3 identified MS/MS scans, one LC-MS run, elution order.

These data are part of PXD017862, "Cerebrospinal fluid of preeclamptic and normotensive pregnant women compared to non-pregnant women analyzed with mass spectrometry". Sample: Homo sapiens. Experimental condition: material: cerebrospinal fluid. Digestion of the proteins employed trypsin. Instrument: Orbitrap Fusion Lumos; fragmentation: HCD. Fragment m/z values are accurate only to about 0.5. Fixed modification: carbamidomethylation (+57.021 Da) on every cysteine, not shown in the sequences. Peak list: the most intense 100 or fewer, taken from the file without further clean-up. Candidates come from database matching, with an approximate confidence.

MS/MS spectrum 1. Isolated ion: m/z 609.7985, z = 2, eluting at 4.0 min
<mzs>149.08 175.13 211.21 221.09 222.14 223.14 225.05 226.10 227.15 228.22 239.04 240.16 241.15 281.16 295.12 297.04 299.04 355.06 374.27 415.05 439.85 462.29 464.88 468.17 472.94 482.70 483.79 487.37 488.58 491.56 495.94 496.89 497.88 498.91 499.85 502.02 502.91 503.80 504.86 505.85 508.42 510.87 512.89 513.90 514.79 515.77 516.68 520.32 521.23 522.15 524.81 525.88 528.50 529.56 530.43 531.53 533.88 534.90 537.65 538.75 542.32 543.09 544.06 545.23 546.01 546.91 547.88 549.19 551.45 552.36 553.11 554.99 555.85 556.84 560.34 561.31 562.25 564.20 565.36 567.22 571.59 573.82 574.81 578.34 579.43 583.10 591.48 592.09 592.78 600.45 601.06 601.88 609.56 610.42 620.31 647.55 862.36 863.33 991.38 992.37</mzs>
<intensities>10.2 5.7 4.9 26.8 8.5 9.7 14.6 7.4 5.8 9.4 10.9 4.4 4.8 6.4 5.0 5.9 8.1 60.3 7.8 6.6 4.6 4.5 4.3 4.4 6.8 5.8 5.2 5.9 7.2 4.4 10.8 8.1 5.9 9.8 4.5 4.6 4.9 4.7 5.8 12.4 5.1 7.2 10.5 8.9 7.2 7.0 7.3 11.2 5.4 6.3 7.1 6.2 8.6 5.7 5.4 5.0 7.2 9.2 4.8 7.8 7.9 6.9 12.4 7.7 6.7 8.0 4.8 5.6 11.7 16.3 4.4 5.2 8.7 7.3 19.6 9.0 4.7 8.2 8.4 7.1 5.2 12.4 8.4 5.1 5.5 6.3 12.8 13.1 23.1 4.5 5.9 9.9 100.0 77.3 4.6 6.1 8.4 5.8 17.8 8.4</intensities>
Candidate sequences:
#1 VQENQMDKAR 0.90
Modified residues: none; Source protein: Secretogranin-1 (CHGB, P05060); Location: 448-457; Residues the ladder does not order: N4-Q5, M6-D7, K8-A9
What each peak is:
175.13,y1
374.27,y3
620.31,y5
862.36,y7
991.38,y8
560.34,y9++
228.22,b2
211.21,b2-NH3
601.06,p-H2O++
863.33,y7 isotope
992.37,y8 isotope

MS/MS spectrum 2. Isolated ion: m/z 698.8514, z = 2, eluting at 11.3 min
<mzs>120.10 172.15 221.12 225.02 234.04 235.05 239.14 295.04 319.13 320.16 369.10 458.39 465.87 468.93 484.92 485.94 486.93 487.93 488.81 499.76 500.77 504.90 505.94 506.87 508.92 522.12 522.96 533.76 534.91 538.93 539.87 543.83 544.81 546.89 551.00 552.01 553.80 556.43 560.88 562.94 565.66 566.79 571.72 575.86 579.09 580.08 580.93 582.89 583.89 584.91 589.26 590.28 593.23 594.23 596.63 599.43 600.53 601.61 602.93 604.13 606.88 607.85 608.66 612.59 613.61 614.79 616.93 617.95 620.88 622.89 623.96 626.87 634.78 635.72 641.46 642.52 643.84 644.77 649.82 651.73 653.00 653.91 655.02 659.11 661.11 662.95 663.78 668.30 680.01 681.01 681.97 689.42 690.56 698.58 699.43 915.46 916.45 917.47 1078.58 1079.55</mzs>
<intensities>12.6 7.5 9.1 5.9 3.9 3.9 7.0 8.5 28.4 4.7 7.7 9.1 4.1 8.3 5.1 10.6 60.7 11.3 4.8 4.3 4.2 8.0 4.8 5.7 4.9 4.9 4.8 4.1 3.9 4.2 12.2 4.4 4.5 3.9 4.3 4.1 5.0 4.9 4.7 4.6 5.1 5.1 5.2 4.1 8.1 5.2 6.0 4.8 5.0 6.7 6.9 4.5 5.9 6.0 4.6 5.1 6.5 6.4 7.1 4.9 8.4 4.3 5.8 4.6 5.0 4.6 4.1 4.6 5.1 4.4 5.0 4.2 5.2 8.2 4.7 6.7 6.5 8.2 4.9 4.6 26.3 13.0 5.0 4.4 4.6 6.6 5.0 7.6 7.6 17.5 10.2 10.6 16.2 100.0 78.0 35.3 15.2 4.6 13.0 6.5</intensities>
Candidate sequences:
#1 NGFYPATRGNTAK 0.95
Modified residues: none; Source protein: Complement factor H (CFH, P08603); Location: 296-308; Residues the ladder does not order: N1-G2, A6-K13
What each peak is:
915.46,y9
458.39,y9++
1078.58,y10
172.15,b2
579.09,b5
319.13,b3 or y3
539.87,y10++ or b10++
120.10,F immonium
916.45,y9 isotope
1079.55,y10 isotope

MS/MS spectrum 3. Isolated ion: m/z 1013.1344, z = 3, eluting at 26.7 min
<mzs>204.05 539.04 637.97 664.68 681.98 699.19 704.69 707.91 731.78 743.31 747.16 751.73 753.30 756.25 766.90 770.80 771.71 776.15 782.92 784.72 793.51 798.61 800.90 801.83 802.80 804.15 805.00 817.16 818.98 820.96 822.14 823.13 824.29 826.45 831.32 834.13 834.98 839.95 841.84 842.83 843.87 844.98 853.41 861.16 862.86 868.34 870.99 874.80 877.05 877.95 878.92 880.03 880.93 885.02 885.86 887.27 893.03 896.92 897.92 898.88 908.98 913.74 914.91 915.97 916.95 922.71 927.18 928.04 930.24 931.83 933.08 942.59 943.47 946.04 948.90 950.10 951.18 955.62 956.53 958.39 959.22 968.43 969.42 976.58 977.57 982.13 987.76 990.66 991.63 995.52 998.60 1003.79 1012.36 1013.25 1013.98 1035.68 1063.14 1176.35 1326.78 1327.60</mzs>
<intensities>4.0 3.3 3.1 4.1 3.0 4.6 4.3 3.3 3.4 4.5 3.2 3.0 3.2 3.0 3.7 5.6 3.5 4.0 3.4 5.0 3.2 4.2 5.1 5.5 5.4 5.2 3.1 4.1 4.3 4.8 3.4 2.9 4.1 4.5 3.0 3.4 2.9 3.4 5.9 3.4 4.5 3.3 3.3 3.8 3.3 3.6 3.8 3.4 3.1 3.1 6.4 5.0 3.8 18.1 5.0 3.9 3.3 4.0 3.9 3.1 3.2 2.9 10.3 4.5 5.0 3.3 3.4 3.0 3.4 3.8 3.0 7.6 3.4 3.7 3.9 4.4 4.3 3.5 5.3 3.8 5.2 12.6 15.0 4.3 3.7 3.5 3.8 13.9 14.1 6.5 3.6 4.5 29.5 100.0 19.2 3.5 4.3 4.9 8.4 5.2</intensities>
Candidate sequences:
#1 GEAGAPGEEDIQGPTKADTEKWAEGGGHSR 0.90
Modified residues: none; Source protein: Secretogranin-1 (CHGB, P05060); Location: 102-131; Residues the ladder does not order: G1-A5, P6-D10, I11-Q12, G13-K21, W22-A23, E24-R30
What each peak is:
699.19,y7
956.53,y9
942.59,y18++
1063.14,y20++
1326.78,y25++
885.02,y25+++
753.30,y8-NH3
968.43,b20-H2O++